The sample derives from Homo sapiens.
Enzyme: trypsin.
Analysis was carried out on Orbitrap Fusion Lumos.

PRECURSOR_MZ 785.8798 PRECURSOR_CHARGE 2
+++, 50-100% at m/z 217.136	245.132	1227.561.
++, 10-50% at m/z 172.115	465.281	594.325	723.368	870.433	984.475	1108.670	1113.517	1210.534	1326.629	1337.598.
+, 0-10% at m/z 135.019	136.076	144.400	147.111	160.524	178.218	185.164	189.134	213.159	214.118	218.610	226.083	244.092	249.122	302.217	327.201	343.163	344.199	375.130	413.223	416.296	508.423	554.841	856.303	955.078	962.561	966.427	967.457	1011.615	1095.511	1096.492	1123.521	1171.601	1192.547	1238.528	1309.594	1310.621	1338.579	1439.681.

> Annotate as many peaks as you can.
- 189.13: y_1 +R[Methyl]
- 302.22: y_2 +L
- 465.28: y_3 +Y
- 594.33: y_4 +E
- 723.37: y_5 +E
- 870.43: y_6 +F
- 984.48: y_7 +N
- 1113.52: y_8 +E
- 1227.56: y_9 +N
- 1326.63: y_10 +V
- 245.13: b_2 +ML
- 344.20: b_3 +V
- 967.46: y_7-NH3
- 1095.51: y_8-H2O
- 1096.49: y_8-NH3
- 1210.53: y_9-NH3
- 1309.59: y_10-NH3
- 217.14: a_2
- 185.16: int. LV-CO
- 213.16: int. LV
- 214.12: int. VN
- 226.08: int. NE-H2O
- 244.09: int. NE
- 327.20: int. LVN
- 343.16: int. VNE
- 136.08: imm(Y)

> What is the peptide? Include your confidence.
#1 MLVNENFEEYLR[Methyl], 90%